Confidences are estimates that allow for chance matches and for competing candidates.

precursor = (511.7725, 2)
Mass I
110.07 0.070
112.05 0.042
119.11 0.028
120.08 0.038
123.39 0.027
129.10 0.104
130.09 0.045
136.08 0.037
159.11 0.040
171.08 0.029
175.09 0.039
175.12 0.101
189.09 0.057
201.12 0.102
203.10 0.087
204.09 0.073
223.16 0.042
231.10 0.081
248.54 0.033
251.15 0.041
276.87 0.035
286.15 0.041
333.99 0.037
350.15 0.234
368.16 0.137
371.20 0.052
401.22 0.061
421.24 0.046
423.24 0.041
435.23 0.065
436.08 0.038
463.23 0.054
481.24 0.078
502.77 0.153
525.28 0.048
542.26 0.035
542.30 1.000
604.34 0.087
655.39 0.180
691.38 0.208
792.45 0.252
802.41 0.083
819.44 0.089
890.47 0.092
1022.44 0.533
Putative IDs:
1. ETHLPAQAR 0.99
Elemental formula: C43H71N15O14
Theoretical neutral mass: 1021.5305 Da
Intensity explained: 53%
Bonds covered: 4 of 8
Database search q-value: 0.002
Protein: Mitotic checkpoint serine/threonine-protein kinase BUB1 (BUB1, O43683)
Position in protein: 149-157
Order not fixed by the main ion series: E1-T2, P5-A8
Annotated peaks:
175.12  y1
542.30  y5
655.39  y6
792.45  y7
231.10  b2
368.16  b3
481.24  b4
525.28  y5-NH3
350.15  b3-H2O
463.23  b4-H2O
203.10  a2
502.77  prec-H2O 2+
223.16  internal HL-CO
251.15  internal HL
110.07  imm(H)

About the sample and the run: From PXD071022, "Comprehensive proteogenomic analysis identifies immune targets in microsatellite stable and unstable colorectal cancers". Sample species: Homo sapiens. Conditions of this sample: material: primary tumor tissue (colon); clinical group: colorectal adenocarcinoma; extract: HLA class I peptides (W6/32 immunoprecipitation). Digestion enzyme: none used. Measured on Orbitrap Ascend.